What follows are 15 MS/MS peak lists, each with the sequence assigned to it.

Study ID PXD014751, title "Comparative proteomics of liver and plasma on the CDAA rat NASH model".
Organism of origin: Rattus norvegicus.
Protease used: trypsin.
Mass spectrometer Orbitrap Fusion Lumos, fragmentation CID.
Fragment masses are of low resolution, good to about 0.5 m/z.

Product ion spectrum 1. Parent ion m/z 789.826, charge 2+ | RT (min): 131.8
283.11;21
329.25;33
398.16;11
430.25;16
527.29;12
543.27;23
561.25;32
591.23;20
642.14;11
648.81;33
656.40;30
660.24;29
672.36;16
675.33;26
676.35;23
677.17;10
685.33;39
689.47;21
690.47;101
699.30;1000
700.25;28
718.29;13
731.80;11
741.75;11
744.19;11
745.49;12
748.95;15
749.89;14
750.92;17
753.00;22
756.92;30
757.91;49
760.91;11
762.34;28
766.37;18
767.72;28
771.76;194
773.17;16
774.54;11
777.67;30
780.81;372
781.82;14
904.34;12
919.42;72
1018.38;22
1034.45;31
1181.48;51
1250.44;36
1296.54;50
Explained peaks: {"y2": 283.11, "b1": 329.25, "y3": 398.16, "b2": 430.25, "b3-H2O": 543.27, "b3": 561.25, "y5": 660.24, "b4": 675.33, "a5": 762.34, "parent-H2O++": 780.81, "b6": 919.42, "y8": 1018.38, "b7": 1034.45, "b8": 1181.48, "y10": 1250.44, "b9": 1296.54}
ID: (tmt)-VTMNDEDM(ox)DTY 99%
Explained intensity: 31% | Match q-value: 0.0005 | Measured neutral mass: 1577.637 Da

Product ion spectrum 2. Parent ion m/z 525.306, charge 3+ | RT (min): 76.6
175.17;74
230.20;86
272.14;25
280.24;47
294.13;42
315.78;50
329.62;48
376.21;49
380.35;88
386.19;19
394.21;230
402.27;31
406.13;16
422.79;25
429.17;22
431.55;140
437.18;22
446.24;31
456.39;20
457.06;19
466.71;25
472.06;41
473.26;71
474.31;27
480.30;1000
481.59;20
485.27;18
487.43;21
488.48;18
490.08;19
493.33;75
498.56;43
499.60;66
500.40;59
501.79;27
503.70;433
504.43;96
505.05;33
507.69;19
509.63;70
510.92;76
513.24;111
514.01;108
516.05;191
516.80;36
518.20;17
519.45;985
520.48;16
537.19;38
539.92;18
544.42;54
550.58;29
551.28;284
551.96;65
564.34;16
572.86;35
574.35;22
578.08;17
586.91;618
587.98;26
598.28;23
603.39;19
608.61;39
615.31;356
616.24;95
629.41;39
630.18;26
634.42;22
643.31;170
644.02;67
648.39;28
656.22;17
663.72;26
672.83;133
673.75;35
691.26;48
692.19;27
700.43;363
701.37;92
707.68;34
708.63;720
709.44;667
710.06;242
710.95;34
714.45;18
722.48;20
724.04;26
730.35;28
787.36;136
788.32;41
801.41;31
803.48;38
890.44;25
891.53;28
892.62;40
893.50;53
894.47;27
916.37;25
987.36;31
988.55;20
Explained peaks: {"y1": 175.17, "y8++ or b3++": 394.21, "y3": 402.27, "y4": 473.26, "y4 iso1": 474.31, "b5++": 480.30, "b6++": 516.05, "parent-H2O+++": 519.45, "y5": 544.42, "b7++": 551.28, "b8++": 586.91, "y6": 615.31, "y6 iso1": 616.24, "b9++": 643.31, "b10++": 700.43, "y7": 730.35, "y8 or b3": 787.36, "y9": 916.37, "y10": 987.36, "y10 iso1": 988.55}
ID: (tmt)-K(tmt)AEGDAAALNR 99%
Explained intensity: 48% | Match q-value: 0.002 | Measured neutral mass: 1572.896 Da

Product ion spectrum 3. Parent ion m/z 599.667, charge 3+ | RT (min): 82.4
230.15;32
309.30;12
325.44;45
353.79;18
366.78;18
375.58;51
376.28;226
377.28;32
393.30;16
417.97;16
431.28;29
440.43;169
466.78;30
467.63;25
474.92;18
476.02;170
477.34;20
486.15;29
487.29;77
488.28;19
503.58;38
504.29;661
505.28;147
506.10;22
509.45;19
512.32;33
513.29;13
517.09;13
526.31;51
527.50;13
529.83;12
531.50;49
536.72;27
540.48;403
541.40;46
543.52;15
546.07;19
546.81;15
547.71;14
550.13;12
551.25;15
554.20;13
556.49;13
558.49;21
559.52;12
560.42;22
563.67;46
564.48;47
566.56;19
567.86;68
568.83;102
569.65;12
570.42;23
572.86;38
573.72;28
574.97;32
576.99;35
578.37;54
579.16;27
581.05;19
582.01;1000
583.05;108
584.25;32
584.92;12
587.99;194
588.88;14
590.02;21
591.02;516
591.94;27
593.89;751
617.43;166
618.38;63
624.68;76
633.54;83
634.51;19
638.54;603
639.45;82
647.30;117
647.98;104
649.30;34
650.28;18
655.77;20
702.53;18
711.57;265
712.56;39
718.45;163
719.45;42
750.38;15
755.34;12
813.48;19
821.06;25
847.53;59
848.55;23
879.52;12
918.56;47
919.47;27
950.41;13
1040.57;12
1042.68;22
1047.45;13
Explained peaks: {"y1": 376.28, "y1 iso1": 377.28, "b6++": 440.43, "b7++": 476.02, "y2-NH3": 487.29, "y2-NH3 iso1": 488.28, "y2": 504.29, "y2 iso1": 505.28, "b3": 512.32, "b3 iso1": 513.29, "b8++": 540.48, "y8++": 574.97, "b9-H2O++": 582.01, "b9++": 591.02, "parent-H2O+++": 593.89, "y3": 617.43, "y3 iso1": 618.38, "b10-H2O++": 638.54, "b10++": 647.30, "b4": 649.30, "b4 iso1": 650.28, "b11++": 711.57, "y4": 718.45, "y4 iso1": 719.45, "y5": 847.53, "y5 iso1": 848.55, "y6": 918.56, "y6 iso1": 919.47}
ID: (tmt)-GPQHTEAETIQK(tmt) 99%
Explained intensity: 72% | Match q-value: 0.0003 | Measured neutral mass: 1795.979 Da

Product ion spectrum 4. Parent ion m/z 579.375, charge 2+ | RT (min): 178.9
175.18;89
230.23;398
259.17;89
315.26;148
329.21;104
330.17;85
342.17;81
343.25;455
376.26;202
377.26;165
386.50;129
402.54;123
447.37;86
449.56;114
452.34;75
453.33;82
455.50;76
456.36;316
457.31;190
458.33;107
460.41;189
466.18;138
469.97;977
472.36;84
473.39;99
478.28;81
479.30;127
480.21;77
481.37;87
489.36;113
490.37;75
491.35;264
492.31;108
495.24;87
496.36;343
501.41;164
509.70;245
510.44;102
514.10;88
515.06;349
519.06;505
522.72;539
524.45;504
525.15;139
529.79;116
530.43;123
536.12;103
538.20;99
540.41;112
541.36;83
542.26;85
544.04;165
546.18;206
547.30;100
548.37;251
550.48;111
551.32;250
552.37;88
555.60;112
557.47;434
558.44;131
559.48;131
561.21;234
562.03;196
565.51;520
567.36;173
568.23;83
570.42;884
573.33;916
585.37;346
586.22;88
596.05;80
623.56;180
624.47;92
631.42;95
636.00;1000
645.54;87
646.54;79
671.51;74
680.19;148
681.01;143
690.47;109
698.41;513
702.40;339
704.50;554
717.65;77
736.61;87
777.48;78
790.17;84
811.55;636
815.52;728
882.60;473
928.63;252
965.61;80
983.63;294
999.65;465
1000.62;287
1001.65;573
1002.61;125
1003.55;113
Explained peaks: {"y1": 175.18, "y2-NH3": 259.17, "a1": 315.26, "y3-H2O": 329.21, "b1": 343.25, "b2": 456.36, "y4": 460.41, "a3": 557.47, "b3-H2O": 567.36, "b3-H2O iso1": 568.23, "parent-H2O++": 570.42, "y5": 573.33, "b3": 585.37, "b3 iso1": 586.22, "b4": 698.41, "y6": 702.40, "b5": 811.55, "y7": 815.52, "b6": 882.60, "b7-H2O": 965.61, "b7": 983.63}
ID: (tmt)-LIEILATR 99%
Explained intensity: 33% | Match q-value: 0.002 | Measured neutral mass: 1156.735 Da

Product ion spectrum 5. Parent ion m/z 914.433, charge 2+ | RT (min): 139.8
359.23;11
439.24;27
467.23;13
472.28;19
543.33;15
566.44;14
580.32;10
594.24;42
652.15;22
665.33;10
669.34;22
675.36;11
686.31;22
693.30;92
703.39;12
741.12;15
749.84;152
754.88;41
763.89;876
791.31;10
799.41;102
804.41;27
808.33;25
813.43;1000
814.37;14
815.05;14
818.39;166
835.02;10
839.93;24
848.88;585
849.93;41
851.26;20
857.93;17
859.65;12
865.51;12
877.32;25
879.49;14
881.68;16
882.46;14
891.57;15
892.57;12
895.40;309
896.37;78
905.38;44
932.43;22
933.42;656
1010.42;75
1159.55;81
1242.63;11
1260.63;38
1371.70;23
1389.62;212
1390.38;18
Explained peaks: {"y4": 439.24, "y6": 669.34, "b4-NH3": 686.31, "b11-H2O++": 754.88, "b11++": 763.89, "b12-H2O++": 804.41, "b12++": 813.43, "b5": 818.39, "b13-H2O++": 839.93, "b13++": 848.88, "y8-H2O": 877.32, "y8": 895.40, "y8 iso1": 896.37, "a6": 905.38, "b6": 933.42, "y9": 1010.42, "b8": 1159.55, "b9": 1260.63, "b10-H2O": 1371.70, "b10": 1389.62}
ID: (tmt)-ELAC(cam)DDPETEHVAL 99%
Explained intensity: 84% | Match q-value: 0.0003 | Measured neutral mass: 1826.851 Da

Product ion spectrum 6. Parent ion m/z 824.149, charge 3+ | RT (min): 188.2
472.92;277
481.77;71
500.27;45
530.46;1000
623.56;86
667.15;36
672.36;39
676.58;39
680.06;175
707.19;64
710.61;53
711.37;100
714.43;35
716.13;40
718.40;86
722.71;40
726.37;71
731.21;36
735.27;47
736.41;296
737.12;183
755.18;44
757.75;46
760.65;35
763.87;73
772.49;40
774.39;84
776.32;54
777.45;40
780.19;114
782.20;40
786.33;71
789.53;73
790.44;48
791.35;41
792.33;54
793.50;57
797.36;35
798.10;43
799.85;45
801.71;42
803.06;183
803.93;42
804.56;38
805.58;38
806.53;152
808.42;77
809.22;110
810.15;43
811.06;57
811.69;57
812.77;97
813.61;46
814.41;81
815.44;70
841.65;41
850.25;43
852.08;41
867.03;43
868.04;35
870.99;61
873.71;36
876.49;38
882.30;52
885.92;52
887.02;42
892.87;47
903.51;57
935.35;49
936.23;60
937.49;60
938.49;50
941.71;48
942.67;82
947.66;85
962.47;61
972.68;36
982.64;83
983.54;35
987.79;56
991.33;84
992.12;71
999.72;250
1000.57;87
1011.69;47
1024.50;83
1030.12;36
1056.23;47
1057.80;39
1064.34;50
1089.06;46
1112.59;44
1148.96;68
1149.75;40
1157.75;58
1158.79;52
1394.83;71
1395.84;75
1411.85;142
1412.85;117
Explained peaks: {"b4++": 472.92, "b5++": 530.46, "b7++": 623.56, "b8++": 680.06, "b13+++": 718.40, "b9++": 736.41, "b15+++": 780.19, "y5": 789.53, "y5 iso1": 790.44, "y7-NH3": 982.64, "y7-NH3 iso1": 983.54, "y7": 999.72, "y7 iso1": 1000.57, "y11": 1411.85, "y11 iso1": 1412.85}
ID: (tmt)-ELK(tmt)DN(deam)GELLPILK(tmt)GEN 98%
Explained intensity: 37% | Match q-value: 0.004 | Measured neutral mass: 2469.425 Da

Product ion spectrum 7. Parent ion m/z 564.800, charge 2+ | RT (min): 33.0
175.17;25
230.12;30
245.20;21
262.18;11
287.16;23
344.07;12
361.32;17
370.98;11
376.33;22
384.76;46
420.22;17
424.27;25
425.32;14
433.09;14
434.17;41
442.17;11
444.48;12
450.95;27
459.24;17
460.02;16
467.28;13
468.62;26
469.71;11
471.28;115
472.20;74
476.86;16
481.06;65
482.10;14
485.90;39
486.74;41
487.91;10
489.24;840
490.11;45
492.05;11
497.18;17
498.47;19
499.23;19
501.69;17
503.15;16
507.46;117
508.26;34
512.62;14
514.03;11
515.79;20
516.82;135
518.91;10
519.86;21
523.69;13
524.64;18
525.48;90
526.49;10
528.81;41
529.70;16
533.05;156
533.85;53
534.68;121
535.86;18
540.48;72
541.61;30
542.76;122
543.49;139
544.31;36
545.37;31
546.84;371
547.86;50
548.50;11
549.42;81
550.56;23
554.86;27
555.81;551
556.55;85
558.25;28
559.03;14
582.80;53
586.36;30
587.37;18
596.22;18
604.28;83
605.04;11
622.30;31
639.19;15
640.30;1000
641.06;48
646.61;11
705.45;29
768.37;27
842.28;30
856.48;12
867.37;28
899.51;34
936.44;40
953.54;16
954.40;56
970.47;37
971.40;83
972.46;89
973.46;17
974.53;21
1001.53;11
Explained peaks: {"y1": 175.17, "b1": 287.16, "b2": 424.27, "y4-H2O": 471.28, "y4": 489.24, "y4 iso1": 490.11, "parent-H2O++": 555.81, "parent-NH3++": 556.55, "y5-H2O": 586.36, "y5": 604.28, "b4-H2O": 622.30, "b4": 640.30, "y6": 705.45, "b5": 768.37, "b6": 867.37, "b7-H2O": 936.44, "b7": 954.40}
ID: (tmt)-GHTN(deam)QVSR 99%
Explained intensity: 49% | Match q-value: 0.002 | Measured neutral mass: 1127.585 Da

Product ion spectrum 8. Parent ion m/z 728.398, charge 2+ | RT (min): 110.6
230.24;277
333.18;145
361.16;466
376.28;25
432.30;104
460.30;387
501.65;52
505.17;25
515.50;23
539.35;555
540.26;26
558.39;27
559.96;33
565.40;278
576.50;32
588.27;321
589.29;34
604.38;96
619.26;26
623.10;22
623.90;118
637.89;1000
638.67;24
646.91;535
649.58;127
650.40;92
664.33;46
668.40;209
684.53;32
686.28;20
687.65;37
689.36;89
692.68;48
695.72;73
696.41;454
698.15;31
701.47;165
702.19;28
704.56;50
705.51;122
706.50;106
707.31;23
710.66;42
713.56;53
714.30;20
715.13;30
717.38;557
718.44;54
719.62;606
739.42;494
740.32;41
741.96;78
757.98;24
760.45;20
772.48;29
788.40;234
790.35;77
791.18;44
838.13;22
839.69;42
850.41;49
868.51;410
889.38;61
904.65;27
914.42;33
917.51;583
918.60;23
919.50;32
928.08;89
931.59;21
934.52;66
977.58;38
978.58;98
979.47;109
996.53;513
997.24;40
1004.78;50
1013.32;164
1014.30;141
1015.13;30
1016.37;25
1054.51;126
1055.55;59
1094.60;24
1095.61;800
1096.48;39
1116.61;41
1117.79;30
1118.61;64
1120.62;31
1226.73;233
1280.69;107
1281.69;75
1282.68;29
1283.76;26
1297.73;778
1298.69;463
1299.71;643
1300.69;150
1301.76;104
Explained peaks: {"a1": 333.18, "b1": 361.16, "a2": 432.30, "b2": 460.30, "y2": 539.35, "y2 iso1": 540.26, "b3": 588.27, "b3 iso1": 589.29, "b7++": 637.89, "y3": 668.40, "a4": 689.36, "b4": 717.38, "b4 iso1": 718.44, "parent-H2O++": 719.62, "y4": 739.42, "y4 iso1": 740.32, "a5": 760.45, "b5": 788.40, "y5-H2O": 850.41, "y5": 868.51, "b6": 917.51, "b6 iso1": 918.60, "y6-H2O": 978.58, "y6-NH3": 979.47, "y6": 996.53, "y7": 1095.61, "y7 iso1": 1096.48}
ID: (tmt)-MVQEAEK(tmt)Y 99%
Explained intensity: 52% | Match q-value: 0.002 | Measured neutral mass: 1454.781 Da

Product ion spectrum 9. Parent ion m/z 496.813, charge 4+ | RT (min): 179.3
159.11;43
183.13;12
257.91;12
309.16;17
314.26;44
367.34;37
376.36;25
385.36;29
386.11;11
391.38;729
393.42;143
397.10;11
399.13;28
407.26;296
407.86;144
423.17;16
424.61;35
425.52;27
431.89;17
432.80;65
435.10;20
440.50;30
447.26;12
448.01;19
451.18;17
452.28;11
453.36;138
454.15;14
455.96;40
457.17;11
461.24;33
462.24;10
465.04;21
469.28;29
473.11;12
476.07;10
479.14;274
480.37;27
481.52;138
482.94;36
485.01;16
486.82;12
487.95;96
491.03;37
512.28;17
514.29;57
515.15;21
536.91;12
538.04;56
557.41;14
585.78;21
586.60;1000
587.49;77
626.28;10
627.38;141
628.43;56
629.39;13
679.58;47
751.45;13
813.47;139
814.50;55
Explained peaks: {"imm(W)": 159.11, "b3++": 314.26, "y2++": 367.34, "y1": 376.36, "y6+++": 391.38, "b4++": 407.26, "y7+++": 453.36, "b5++": 455.96, "y4++": 481.52, "b2": 514.29, "b2 iso1": 515.15, "y5++": 538.04, "y6++": 586.60, "b3": 627.38, "b3 iso1": 628.43, "y7++": 679.58, "b4": 813.47, "b4 iso1": 814.50}
ID: (tmt)-FHLWPLLDK(tmt)K(tmt) 99%
Explained intensity: 67% | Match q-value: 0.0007 | Measured neutral mass: 1983.223 Da

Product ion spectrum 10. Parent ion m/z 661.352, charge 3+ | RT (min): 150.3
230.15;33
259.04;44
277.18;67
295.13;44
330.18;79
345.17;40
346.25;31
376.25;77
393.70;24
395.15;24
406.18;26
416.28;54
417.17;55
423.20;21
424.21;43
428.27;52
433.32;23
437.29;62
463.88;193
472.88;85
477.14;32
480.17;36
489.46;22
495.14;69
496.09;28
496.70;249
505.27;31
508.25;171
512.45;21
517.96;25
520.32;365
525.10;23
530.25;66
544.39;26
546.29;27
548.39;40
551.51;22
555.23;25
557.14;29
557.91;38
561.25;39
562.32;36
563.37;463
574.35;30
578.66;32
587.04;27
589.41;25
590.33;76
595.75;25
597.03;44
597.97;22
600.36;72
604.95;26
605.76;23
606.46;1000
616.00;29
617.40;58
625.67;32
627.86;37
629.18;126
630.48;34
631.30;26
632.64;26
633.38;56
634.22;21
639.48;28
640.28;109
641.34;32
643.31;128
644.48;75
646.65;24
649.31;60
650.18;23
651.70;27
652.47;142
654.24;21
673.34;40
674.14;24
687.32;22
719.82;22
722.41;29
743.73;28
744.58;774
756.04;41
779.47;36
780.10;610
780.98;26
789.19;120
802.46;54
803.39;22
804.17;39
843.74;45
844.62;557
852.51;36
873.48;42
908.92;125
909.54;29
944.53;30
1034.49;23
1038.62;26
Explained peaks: {"y2": 295.13, "y3": 424.21, "b8-H2O++": 463.88, "b8++": 472.88, "y4": 495.14, "y4 iso1": 496.09, "b9++": 508.25, "b4": 544.39, "b5": 673.34, "b11++": 744.58, "b12++": 780.10, "b13++": 844.62, "y5": 852.51, "b7": 873.48, "b14++": 908.92, "b8": 944.53, "y7": 1038.62}
ID: (tmt)-GGVTEISAADK(tmt)AEEF 99%
Explained intensity: 35% | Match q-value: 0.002 | Measured neutral mass: 1981.034 Da

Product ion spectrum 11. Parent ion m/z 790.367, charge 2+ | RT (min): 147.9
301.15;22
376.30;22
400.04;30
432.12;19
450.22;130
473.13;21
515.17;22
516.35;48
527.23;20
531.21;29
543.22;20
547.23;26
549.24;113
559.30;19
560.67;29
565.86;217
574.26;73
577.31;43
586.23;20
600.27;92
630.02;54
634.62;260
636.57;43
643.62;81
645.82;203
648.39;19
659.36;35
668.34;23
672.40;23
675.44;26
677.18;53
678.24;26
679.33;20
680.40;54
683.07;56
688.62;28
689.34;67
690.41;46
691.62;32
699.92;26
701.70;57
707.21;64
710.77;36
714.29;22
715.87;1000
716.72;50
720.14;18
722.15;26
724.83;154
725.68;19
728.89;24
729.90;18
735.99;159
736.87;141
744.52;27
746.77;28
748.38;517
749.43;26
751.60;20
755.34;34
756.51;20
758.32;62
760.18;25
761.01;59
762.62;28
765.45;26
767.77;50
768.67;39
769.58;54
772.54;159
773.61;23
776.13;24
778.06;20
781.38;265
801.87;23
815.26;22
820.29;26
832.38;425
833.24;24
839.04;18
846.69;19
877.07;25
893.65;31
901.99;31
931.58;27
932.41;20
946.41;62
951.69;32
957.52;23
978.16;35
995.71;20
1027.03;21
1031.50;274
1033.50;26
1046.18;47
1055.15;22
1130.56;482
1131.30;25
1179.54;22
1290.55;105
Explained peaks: {"y4": 450.22, "b3": 547.23, "y5": 549.24, "b5": 748.38, "b5 iso1": 749.43, "parent-H2O++": 781.38, "y8": 832.38, "y8 iso1": 833.24, "y9": 946.41, "b8": 1031.50, "y10": 1033.50, "b9": 1130.56, "b10": 1290.55}
ID: (tmt)-GEMSNPGEVC(cam)SAL 99%
Explained intensity: 34% | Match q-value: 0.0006 | Measured neutral mass: 1578.719 Da

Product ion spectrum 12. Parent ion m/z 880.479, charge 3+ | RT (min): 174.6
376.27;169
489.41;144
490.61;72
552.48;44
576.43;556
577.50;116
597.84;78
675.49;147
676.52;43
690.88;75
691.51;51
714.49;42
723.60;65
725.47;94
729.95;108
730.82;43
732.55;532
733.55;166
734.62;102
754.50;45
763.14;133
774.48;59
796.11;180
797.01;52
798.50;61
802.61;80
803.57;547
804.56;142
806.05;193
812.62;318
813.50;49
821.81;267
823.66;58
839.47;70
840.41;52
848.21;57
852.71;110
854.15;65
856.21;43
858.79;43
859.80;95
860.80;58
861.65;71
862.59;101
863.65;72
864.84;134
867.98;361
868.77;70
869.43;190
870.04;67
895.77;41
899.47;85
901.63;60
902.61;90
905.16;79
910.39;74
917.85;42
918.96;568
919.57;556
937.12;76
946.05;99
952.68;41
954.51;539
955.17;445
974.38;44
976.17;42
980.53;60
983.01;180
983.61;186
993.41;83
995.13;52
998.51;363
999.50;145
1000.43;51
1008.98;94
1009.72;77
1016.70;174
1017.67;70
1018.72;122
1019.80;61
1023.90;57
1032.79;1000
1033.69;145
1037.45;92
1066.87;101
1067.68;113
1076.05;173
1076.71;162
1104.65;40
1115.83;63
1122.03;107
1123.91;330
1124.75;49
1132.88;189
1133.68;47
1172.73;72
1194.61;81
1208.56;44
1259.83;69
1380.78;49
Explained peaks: {"y1": 376.27, "y2": 489.41, "y3": 576.43, "y3 iso1": 577.50, "b10++": 597.84, "y4": 675.49, "y4 iso1": 676.52, "b11++": 690.88, "y12++": 723.60, "b5 or b12-H2O++": 725.47, "y5": 732.55, "y5 iso1": 733.55, "b13++": 763.14, "y6": 803.57, "y6 iso1": 804.56, "b14++": 812.62, "y14++": 821.81, "b15++": 869.43, "b7": 899.47, "y7": 902.61, "b16++": 918.96, "b17++": 954.51, "b8-H2O": 980.53, "b18++": 983.01, "b8": 998.51, "b8 iso1": 999.50, "y8": 1016.70, "y8 iso1": 1017.67, "b19++": 1032.79, "b20++": 1076.05, "y9": 1115.83, "b21++": 1132.88, "y10": 1172.73, "b10": 1194.61, "y11": 1259.83, "b11": 1380.78}
ID: (tmt)-GEHGDSSVPVWSGVNVAGVSLK(tmt) 99%
Explained intensity: 55% | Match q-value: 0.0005 | Measured neutral mass: 2638.415 Da

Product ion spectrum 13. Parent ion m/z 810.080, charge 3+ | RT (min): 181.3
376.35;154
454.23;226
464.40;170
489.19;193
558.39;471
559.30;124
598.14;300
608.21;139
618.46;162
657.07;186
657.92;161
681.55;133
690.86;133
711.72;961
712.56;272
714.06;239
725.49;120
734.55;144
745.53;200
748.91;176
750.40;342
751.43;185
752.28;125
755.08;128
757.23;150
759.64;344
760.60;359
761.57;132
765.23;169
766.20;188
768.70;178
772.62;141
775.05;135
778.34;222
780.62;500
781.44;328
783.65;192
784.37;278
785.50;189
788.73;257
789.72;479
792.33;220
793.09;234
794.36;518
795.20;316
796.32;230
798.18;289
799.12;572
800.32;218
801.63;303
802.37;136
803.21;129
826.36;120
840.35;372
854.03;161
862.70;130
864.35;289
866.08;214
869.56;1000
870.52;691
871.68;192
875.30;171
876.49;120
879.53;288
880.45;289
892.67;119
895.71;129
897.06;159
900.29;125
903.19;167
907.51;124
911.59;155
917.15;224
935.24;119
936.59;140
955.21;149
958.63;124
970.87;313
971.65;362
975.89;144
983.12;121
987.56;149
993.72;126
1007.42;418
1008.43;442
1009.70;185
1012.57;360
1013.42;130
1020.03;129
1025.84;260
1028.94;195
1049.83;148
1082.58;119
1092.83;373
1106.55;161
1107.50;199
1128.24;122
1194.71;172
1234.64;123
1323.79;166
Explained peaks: {"y4": 489.19, "b3": 558.39, "b3 iso1": 559.30, "b9++": 598.14, "b11++": 711.72, "y6": 750.40, "y6 iso1": 751.43, "y13++": 780.62, "b13++": 840.35, "b6": 869.56, "b6 iso1": 870.52, "y7": 879.53, "b14++": 897.06, "b15++": 970.87, "y8": 1007.42, "y9": 1106.55, "b9": 1194.71, "y10": 1234.64}
ID: (tmt)-DNVPTLPDIQVQENFNEAR 90%
Explained intensity: 29% | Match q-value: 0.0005 | Measured neutral mass: 2427.218 Da

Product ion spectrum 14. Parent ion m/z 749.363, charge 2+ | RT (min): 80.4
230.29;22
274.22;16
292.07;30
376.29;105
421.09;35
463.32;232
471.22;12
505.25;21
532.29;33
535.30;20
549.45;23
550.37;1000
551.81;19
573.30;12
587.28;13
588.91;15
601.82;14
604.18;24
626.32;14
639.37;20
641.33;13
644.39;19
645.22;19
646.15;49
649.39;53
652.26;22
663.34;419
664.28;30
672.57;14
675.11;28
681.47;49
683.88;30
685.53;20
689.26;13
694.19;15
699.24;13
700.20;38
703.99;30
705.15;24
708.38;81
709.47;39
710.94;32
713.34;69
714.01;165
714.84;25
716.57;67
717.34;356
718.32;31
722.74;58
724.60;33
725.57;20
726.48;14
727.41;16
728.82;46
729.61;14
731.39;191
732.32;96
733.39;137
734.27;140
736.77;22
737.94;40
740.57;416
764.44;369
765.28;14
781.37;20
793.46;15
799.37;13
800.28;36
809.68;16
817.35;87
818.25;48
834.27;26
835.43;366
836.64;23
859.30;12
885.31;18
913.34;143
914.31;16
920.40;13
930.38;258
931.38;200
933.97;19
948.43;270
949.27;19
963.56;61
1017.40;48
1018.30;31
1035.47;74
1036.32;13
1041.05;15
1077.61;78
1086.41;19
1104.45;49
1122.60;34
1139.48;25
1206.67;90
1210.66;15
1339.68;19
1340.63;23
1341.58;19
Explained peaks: {"b2": 292.07, "y1": 376.29, "b3": 421.09, "y2": 463.32, "y3-H2O": 532.29, "y3": 550.37, "b5-NH3": 646.15, "y4": 663.34, "y4 iso1": 664.28, "y10++": 683.88, "b6-NH3": 717.34, "b6-NH3 iso1": 718.32, "b6": 734.27, "parent-H2O++": 740.57, "y5": 764.44, "y5 iso1": 765.28, "b7-H2O": 817.35, "y6": 835.43, "b8-H2O": 930.38, "b8": 948.43, "b8 iso1": 949.27, "y7": 963.56, "b9-H2O": 1017.40, "b9-H2O iso1": 1018.30, "b9": 1035.47, "b9 iso1": 1036.32, "y8": 1077.61, "b10-H2O": 1104.45, "b10": 1122.60, "y9": 1206.67}
ID: MC(cam)ENQATISSK(tmt) 99%
Explained intensity: 65% | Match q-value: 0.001 | Measured neutral mass: 1496.711 Da

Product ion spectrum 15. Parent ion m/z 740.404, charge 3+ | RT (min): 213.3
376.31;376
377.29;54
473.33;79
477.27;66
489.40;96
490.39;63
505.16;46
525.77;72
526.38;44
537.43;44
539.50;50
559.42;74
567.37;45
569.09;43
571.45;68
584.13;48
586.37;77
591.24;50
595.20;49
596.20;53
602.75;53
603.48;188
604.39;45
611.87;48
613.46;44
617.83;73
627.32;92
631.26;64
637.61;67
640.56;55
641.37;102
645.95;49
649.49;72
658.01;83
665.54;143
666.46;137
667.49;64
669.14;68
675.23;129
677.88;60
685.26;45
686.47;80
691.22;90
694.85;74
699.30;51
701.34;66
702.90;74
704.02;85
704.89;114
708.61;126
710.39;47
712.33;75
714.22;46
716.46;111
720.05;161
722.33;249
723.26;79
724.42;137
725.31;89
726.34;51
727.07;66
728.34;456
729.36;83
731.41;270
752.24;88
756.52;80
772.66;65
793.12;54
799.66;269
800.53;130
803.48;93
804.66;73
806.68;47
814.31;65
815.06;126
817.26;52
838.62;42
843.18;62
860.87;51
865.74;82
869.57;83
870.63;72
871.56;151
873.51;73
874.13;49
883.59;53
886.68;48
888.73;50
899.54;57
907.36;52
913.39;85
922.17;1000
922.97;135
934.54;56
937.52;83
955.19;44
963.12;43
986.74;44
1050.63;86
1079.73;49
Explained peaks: {"y1": 376.31, "y2": 489.40, "b3-H2O": 559.42, "y3": 603.48, "y3 iso1": 604.39, "y9++": 641.37, "b11++": 708.61, "y4": 716.46, "b12++": 752.24, "b13-H2O++": 799.66, "y5": 803.48, "b14++": 865.74, "b15++": 922.17, "b7": 937.52, "b8": 1050.63}
ID: (tmt)-FSIDTSGISDYSLNIK(tmt) via the M+1 peak 90%
Explained intensity: 30% | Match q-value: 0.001 | Measured neutral mass: 2218.190 Da (M+1 peak)